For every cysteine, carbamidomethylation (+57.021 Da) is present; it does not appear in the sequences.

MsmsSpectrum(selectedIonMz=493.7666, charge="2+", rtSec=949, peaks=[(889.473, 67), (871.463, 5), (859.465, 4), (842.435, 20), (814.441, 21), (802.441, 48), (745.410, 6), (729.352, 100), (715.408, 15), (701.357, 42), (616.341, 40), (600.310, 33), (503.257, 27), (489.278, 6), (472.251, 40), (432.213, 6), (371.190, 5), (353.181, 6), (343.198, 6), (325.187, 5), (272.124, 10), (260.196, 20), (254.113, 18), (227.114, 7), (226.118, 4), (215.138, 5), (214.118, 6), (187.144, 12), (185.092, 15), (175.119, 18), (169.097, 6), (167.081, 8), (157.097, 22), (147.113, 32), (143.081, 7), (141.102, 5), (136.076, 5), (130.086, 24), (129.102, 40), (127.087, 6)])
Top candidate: PSSVLAQER
Estimated probability: 99%
Modified residues: none; Calculated monoisotopic mass: 985.5193 Da; Precursor mass error: -0.6 ppm; Intensity explained: 40%; Bond coverage: 6 of 8; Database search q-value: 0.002; Precursor neutral mass: 985.519 Da; Residues the ladder does not order: A6-E8
Labelled peaks: 175.119 (y1), 503.257 (y4), 616.341 (y5), 715.408 (y6), 802.441 (y7), 889.473 (y8), 185.092 (b2), 272.124 (b3), 371.190 (b4), 871.463 (y8-18), 167.081 (b2-18), 254.113 (b3-18), 353.181 (b4-18), 157.097 (a2), 343.198 (a4)

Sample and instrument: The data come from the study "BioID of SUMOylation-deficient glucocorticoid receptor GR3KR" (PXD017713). The analysed material came from Homo sapiens. Recorded for this sample: strain: Flp-In 293 T-REx; material: cells; genotype: BirA*-GR3KR SUMOylation-deficient glucocorticoid receptor (K277,293,703R), tetracycline-inducible; treatment: vehicle (ethanol); time: 6 h; extract: Strep-Tactin biotin pull-down. Peptides were produced with trypsin as the protease. How were the spectra acquired? On LTQ Orbitrap Elite, using HCD.